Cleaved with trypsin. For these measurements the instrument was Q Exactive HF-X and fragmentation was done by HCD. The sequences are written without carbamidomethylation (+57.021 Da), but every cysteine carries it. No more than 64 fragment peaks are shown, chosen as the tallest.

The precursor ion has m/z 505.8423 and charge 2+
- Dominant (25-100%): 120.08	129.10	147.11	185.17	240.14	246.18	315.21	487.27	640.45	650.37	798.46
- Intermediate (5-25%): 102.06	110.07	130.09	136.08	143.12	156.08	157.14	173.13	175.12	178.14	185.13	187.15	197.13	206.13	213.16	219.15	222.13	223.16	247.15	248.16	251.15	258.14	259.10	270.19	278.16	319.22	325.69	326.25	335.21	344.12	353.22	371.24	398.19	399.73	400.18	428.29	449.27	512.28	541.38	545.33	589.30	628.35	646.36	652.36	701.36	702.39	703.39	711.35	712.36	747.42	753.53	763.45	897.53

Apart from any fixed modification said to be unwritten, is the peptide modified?
No, none.

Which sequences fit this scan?
1. EKIVLLPAK [99%]

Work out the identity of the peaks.
102.06: a1; 129.10: y1-18; 130.09: y1-17; 147.11: y1; 240.14: b2-18; 315.21: y3; 326.25: int(IVL); 353.22: b3-18; 371.24: b3; 428.29: y4; 541.38: y5; 640.45: y6; 753.53: y7

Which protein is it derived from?
Transcription-repair-coupling factor (mfd, A0A2X0SDE7, Brochothrix thermosphacta), residues 220 to 228.

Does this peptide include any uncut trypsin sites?
Cleavage was missed after K2, for a total of 1.